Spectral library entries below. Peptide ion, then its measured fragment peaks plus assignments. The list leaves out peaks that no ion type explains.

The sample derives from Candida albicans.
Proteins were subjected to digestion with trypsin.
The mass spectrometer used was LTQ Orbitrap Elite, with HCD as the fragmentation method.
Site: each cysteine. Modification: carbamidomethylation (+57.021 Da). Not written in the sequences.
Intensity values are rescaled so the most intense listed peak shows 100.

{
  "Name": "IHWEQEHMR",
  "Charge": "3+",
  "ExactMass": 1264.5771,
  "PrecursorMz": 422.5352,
  "Mz": [101.072, 102.056, 110.072, 159.093, 175.120, 222.113, 223.157, 251.152, 296.152, 306.161, 324.148, 384.840, 406.178, 443.221, 499.714, 683.297, 700.324, 829.367, 1015.444],
  "RelativeIntensity": [5, 8, 100, 26, 23, 6, 10, 18, 7, 24, 7, 14, 4, 16, 14, 4, 10, 11, 4],
  "assignment": ["Imm-Q", "Imm-E", "Imm-H", "Imm-W", "y1", "y3^2", "a2", "b2", "int HW-CO", "y2", "int HW", "y8^3", "y6-H2O^2", "y3", "y7-NH3^2", "y5-NH3", "y5", "y6", "y7"]
}
How sure: 99%

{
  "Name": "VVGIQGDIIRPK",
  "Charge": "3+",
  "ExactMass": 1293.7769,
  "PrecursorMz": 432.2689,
  "Mz": [101.072, 129.103, 130.087, 147.114, 171.150, 199.145, 244.167, 256.167, 299.173, 301.116, 400.269, 454.772, 455.267, 463.778, 513.354, 548.829, 626.438, 741.466, 798.487, 909.521, 926.547],
  "RelativeIntensity": [46, 35, 14, 40, 100, 24, 25, 9, 6, 8, 21, 32, 34, 8, 32, 6, 24, 15, 68, 21, 30],
  "assignment": ["Imm-Q", "y1-H2O", "y1-NH3", "y1", "a2", "b2", "y2", "b3", "int GIQ", "int QGD", "y3", "y8-H2O^2", "y8-NH3^2", "y8^2", "y4", "y10^2", "y5", "y6", "y7", "y8-NH3", "y8"]
}
How sure: 99%

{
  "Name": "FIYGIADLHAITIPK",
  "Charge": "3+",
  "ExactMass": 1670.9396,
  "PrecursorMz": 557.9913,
  "Mz": [110.072, 120.082, 129.103, 130.087, 136.077, 143.119, 147.114, 171.114, 201.125, 221.093, 226.156, 227.141, 229.119, 233.166, 244.167, 261.161, 300.157, 322.189, 334.179, 357.252, 390.246, 437.218, 539.821, 624.871, 642.420],
  "RelativeIntensity": [10, 100, 32, 7, 51, 7, 19, 4, 68, 5, 13, 4, 21, 60, 76, 8, 3, 4, 6, 9, 3, 3, 4, 3, 5],
  "assignment": ["Imm-H", "Imm-F", "y1-H2O", "y1-NH3", "Imm-Y", "int GI-CO", "y1", "int GI", "int DL-CO", "int YG", "y2-H2O", "y2-NH3", "int DL", "a2", "y2", "b2", "int IAD", "int LHA", "int IYG", "y3", "y7^2", "int ADLH", "y10^2", "y12^2", "y6"]
}
How sure: 99%

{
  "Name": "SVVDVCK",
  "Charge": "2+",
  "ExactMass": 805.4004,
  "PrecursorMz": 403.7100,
  "Mz": [129.103, 130.087, 133.044, 147.114, 159.114, 169.098, 187.109, 215.104, 260.107, 289.134, 290.116, 307.145, 314.173, 375.135, 406.214, 521.242, 620.311],
  "RelativeIntensity": [20, 8, 8, 15, 100, 2, 20, 6, 4, 5, 3, 32, 5, 2, 13, 14, 22],
  "assignment": ["y1-H2O", "y1-NH3", "Imm-C(cam)", "y1", "a2", "b2-H2O", "b2", "int VD", "int VC", "y2-H2O", "y2-NH3", "y2", "int VVD", "int DVC", "y3", "y4", "y5"]
}
How sure: 99%